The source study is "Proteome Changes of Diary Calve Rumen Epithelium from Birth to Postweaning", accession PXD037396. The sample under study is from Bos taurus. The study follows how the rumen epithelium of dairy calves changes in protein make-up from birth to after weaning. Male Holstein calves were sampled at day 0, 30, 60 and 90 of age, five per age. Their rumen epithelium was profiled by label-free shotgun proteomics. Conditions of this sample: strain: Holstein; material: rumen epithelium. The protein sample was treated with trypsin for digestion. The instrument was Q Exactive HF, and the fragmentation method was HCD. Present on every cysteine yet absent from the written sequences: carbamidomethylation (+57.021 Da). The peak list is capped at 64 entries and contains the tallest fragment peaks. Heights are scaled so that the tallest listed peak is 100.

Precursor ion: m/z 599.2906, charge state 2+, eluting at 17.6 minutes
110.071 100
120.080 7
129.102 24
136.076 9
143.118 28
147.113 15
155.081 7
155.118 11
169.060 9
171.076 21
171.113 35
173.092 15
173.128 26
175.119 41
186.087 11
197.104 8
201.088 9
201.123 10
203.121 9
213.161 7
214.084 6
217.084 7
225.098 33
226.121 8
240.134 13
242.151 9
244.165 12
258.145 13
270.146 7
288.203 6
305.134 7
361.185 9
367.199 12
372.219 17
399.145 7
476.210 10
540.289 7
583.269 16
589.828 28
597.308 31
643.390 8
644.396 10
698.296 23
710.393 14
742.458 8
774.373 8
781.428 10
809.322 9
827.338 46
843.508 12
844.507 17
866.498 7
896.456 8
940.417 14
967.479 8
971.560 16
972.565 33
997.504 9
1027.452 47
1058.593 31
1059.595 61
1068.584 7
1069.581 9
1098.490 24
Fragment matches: y9 = 1027.452, y7 = 827.338, b2 = 171.113, a2 = 143.118, y1-H2O = 129.102, y10 = 1098.490, y6 = 698.296, y5 = 583.269, y1 = 147.113, y8 = 940.417, b3-H2O = 240.134, b3 = 258.145, y3 = 367.199, y7-H2O = 809.322, Imm-Y = 136.076
Best candidate: VASLEDSEGYK
Est. probability: 90%
Modifications: none
Calculated monoisotopic mass: 1196.5561 Da
Precursor mass error: +8.8 ppm
Intensity explained: 30%
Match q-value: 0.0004
Source protein: Cytoskeleton associated protein 4 (CKAP4, F1ME65)
Protein positions: 263-273
Precursor neutral mass: 1196.567 Da
Stretches of unproven order: S7-E8, G9-Y10
Another precursor seems to contribute: HSQTVLNQLR, charge 2, m/z 598.33; its peaks: y1 = 175.119, b2 = 225.098, y2 = 288.203, y5 = 643.390, y6 = 742.458, y8 = 971.560, y9 = 1058.593